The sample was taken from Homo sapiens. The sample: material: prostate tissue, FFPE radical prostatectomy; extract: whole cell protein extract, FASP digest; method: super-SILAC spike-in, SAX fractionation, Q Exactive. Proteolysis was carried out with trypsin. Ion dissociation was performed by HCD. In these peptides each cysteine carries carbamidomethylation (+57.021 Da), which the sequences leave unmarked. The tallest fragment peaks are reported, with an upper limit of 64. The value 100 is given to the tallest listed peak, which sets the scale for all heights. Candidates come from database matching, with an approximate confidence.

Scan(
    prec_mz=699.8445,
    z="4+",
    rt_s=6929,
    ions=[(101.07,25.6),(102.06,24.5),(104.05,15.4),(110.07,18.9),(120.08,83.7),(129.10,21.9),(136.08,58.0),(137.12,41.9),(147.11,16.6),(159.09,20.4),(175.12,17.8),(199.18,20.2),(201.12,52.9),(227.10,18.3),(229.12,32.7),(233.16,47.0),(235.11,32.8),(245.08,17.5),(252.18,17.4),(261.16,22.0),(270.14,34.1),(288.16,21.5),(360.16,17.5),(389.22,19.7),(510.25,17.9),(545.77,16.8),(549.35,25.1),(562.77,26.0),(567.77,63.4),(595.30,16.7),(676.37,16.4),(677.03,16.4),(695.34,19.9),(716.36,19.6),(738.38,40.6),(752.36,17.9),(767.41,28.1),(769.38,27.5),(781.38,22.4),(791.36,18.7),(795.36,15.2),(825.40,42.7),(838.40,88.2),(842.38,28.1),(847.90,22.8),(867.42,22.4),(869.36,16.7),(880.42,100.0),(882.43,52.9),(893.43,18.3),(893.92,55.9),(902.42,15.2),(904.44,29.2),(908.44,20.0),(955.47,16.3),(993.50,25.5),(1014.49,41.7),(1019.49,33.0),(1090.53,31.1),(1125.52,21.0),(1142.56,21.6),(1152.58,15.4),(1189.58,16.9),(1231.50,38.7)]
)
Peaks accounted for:
  175.12 y1 +R
  767.41 y7
  882.43 y8 +D
  1019.49 y9 +H
  510.25 y9^2
  1090.53 y10 +A
  545.77 y10^2
  1189.58 y11 +V
  595.30 y11^2
  716.36 y13^2 +EI
  838.40 y15^2 +N[Deamidated]E
  902.42 y16^2 +Q
  229.12 b2 +DL
  695.34 b6
  752.36 b7 +G
  880.42 b8 +Q
  993.50 b9 +L
  893.43 y16-H2O^2
  893.92 y16-NH3^2
  1014.49 y18-NH3^2
  201.12 a2
  245.08 int. N[Deamidated]E
  101.07 imm(Q)
  102.06 imm(E)
  110.07 imm(H)
  136.08 imm(Y)
Call: DLVHTEGQLQN[Deamidated]EEIVAHDGSATYLR [very likely, 95%]
Modified residues: deamidation on N11
Formula: C119H186N34O44
Calculated monoisotopic mass: 2795.3362 Da
Precursor mass error: +4.5 ppm
Share of listed intensity explained: 46%
Backbone bonds with an ion: 13 of 24
Residues the ladder does not order: D1-L2, V3-E6, N11-E12, E13-I14, G19-L24